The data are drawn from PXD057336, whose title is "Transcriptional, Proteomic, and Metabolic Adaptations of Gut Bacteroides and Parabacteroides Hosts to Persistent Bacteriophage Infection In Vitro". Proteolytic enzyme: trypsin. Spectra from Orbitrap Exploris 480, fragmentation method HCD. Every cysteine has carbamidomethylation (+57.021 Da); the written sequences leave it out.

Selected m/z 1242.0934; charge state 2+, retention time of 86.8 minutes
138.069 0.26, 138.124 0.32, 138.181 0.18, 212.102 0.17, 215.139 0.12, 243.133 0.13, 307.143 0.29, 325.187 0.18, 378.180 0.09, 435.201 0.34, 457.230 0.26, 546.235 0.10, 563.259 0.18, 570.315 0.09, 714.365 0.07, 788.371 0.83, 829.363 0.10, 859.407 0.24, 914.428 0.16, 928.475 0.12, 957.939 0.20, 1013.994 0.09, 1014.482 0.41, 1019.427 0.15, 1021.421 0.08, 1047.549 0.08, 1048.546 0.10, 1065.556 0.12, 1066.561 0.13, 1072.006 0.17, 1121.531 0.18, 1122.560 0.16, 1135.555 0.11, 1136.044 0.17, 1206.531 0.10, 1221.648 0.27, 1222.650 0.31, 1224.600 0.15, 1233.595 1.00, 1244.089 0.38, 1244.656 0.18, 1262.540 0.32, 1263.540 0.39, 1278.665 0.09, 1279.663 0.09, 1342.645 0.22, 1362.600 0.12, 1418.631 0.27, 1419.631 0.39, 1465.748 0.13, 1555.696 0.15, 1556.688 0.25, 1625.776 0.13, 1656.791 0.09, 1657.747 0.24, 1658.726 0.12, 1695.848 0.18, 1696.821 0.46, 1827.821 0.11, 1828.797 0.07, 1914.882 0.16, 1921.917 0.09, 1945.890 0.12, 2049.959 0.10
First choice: EIVDISGLTHGVGWCAPQQGACK
Confidence: 0.98
PTMs: only the fixed ones
Elemental formula: C106H167N31O34S2
Precursor error: -0.4 ppm
Share of listed intensity explained: 44%
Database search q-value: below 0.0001
Observed mass: 2482.172 Da
Fragment annotation:
138.069 0.26 n/a, 138.124 0.32 n/a, 138.181 0.18 n/a, 212.102 0.17 n/a, 215.139 0.12 a2, 243.133 0.13 b2, 307.143 0.29 y2, 325.187 0.18 n/a, 378.180 0.09 y3, 435.201 0.34 y4, 457.230 0.26 b4, 546.235 0.10 y5-17, 563.259 0.18 y5, 570.315 0.09 b5, 714.365 0.07 b7, 788.371 0.83 y7, 829.363 0.10 n/a, 859.407 0.24 y8, 914.428 0.16 n/a, 928.475 0.12 n/a, 957.939 0.20 n/a, 1013.994 0.09 n/a, 1014.482 0.41 n/a, 1019.427 0.15 y9, 1021.421 0.08 n/a, 1047.549 0.08 b10-18, 1048.546 0.10 n/a, 1065.556 0.12 b10, 1066.561 0.13 b10 13C, 1072.006 0.17 n/a, 1121.531 0.18 n/a, 1122.560 0.16 n/a, 1135.555 0.11 n/a, 1136.044 0.17 n/a, 1206.531 0.10 n/a, 1221.648 0.27 b12, 1222.650 0.31 b12 13C, 1224.600 0.15 n/a, 1233.595 1.00 n/a, 1244.089 0.38 n/a, 1244.656 0.18 n/a, 1262.540 0.32 y11, 1263.540 0.39 y11 13C, 1278.665 0.09 b13, 1279.663 0.09 b13 13C, 1342.645 0.22 n/a, 1362.600 0.12 n/a, 1418.631 0.27 y13, 1419.631 0.39 y13 13C, 1465.748 0.13 n/a, 1555.696 0.15 y14, 1556.688 0.25 y14 13C, 1625.776 0.13 n/a, 1656.791 0.09 n/a, 1657.747 0.24 n/a, 1658.726 0.12 n/a, 1695.848 0.18 n/a, 1696.821 0.46 n/a, 1827.821 0.11 n/a, 1828.797 0.07 n/a, 1914.882 0.16 n/a, 1921.917 0.09 n/a, 1945.890 0.12 n/a, 2049.959 0.10 n/a